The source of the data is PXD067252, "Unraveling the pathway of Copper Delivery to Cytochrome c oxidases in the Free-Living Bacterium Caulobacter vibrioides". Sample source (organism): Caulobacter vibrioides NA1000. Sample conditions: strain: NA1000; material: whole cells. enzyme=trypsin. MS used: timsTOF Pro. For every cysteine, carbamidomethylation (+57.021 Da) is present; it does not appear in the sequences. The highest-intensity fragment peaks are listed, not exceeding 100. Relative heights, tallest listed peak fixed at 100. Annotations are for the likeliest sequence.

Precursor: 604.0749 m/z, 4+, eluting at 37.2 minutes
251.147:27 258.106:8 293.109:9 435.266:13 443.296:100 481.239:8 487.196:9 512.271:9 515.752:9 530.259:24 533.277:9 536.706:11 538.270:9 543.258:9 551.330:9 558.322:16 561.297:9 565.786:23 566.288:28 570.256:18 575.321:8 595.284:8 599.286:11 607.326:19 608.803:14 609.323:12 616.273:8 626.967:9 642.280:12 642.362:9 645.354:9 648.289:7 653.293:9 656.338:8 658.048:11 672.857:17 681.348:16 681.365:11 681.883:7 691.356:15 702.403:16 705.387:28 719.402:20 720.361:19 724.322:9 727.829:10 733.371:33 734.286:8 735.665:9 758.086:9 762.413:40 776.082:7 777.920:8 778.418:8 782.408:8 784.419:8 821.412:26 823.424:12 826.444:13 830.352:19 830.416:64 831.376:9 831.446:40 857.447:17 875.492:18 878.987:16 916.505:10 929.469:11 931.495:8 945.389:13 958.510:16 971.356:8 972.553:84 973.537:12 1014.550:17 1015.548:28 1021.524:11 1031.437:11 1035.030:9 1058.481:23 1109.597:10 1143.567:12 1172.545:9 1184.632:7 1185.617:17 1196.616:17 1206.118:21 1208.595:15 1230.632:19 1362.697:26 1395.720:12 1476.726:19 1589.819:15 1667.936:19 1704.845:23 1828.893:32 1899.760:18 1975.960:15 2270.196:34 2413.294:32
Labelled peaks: b3+ 258.106, y4+ 443.296, y5+ 558.322, y6+ 705.387, y19+++ 719.402, y7+ 762.413, b15++ 826.444, y8+ 875.492, y9+ 972.553
Top candidate: AADGETLHYEILKPIGFDPAKK (90%)
Modified residues: none | Elemental formula: C111H173N27O33 | Share of listed intensity explained: 19% | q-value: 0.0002 | Source protein: Xaa-pro dipeptidyl-peptidase (CCNA_02237, A0A0H3CBJ5) | Species: Caulobacter vibrioides | Order taken from the database: A1-D3, G4-K13, P19-K22
Probably mixed in: LHLAGDVDIDPDKFEREELAK, charge 4, m/z 603.31; its peaks: b2+ 251.147, b8+ 821.412, y8+ 1021.524, y12+ 1476.726, y13+ 1589.819, y14+ 1704.845, y17+ 1975.960